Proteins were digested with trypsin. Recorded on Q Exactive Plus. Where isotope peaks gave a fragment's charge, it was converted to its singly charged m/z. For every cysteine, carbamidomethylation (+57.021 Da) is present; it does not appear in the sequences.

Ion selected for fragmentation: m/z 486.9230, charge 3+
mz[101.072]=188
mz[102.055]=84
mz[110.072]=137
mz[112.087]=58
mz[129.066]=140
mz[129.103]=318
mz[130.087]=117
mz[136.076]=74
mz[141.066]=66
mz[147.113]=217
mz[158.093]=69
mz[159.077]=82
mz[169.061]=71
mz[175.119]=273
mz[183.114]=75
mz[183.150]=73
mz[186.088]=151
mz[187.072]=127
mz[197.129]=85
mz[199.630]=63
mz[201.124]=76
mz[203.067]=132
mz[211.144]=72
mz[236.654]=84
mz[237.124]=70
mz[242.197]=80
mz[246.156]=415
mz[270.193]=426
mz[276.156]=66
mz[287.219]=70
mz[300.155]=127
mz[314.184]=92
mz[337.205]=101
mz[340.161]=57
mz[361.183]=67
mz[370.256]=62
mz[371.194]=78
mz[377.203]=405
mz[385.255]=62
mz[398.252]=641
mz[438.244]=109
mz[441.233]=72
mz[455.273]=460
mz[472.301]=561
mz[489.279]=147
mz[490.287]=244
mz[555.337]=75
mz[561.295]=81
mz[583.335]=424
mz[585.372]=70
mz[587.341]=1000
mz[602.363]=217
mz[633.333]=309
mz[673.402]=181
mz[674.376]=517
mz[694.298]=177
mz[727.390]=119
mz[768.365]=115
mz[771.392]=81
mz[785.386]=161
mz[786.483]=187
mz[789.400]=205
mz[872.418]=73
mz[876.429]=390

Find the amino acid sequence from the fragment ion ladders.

The precursor at m/z 486.9230, charge 3+, has a neutral mass of 1457.747 Da.

y series, reading in from the C-terminus, initial value water plus a proton (19.018):
y1 147.113: +128.095 = K
y2 276.156: +129.043 = E
y3 377.203: +101.047 = T
y4 490.287: +113.084 = L/I
y5 587.341: +97.054 = P
y6 674.376: +87.035 = S
y7 789.400: +115.024 = D
y8 876.429: +87.029 = S
Last y ion to whole peptide (MH+): 582.33 = an open gap

b ladder as read from the N-terminus, with a proton (1.007) as the base:
b2 270.193: +269.186 = a gap, perhaps L/I + R
b3 398.252: +128.059 = Q
b4 455.273: +57.021 = G
b5 583.335: +128.062 = Q
b7 785.386: +202.051 = a gap, perhaps D + S
b8 872.418: +87.032 = S

Sequence with mass gaps: [269.186 Da]QGQSDSPLTEK. L is written for L/I.

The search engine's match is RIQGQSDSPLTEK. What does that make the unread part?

269.186 = RI (calculated 269.185)
Whole peptide: calculated 1457.747 Da, measured 1457.747.

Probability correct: 99%
Peak labels:
101.072	imm(Q)
102.055	imm(E)
112.087	imm(R-NH3)
129.103	y1-H2O
130.087	y1-NH3
147.113	y1
158.093	internal QG-CO
183.150	internal PL-CO
186.088	internal QG
199.630	b3(2+)
203.067	internal SD
211.144	internal PL
242.197	a2
270.193	b2
276.156	y2
370.256	a3
377.203	y3
398.252	b3
438.244	b4-NH3
441.233	internal PLTE
455.273	b4
490.287	y4
555.337	a5
583.335	b5
587.341	y5
674.376	y6
768.365	b7-NH3
771.392	y7-H2O
785.386	b7
789.400	y7
872.418	b8
876.429	y8